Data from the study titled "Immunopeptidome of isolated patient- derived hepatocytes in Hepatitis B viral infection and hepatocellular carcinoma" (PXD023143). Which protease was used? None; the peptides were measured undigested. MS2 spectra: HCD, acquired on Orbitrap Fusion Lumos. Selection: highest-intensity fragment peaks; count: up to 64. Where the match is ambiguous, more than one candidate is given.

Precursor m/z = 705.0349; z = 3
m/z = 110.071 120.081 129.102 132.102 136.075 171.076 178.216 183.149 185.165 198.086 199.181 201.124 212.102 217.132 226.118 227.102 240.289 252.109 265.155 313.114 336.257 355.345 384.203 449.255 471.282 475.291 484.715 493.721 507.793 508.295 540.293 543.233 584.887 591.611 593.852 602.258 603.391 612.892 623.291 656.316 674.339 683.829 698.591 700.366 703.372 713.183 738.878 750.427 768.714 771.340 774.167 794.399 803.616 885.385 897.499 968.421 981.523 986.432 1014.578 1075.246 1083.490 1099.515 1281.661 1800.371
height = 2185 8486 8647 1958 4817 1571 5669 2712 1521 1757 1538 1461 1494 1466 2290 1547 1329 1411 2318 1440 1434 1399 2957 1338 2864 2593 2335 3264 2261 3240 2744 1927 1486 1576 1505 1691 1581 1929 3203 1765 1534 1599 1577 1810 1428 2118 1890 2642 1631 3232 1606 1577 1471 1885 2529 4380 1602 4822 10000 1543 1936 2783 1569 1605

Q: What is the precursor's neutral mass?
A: 2112.083 Da; that is (m/z − 1.00728) times 3.

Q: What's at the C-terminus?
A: Valine, V.

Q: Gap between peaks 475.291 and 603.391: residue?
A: The distance between the peaks is 128.100, which fits the residue mass of lysine (K), 128.095.

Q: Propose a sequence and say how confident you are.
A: NHGYALDNTLPAGWKPLFV 99%

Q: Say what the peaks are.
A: y2 (265.155), y4 (475.291), y5 (603.391), y9 (1014.578), y9 2+ (507.793), b2 (252.109), b5 (543.233), b6 (656.316), b7 (771.340), b8 (885.385), b9 (986.432), b9 2+ (493.721), b10 (1099.515), b9-H2O (968.421), b9-H2O 2+ (484.715), int(PAG) (226.118), int(PAGWK) (540.293), immonium H (110.071), immonium F (120.081), immonium Y (136.075)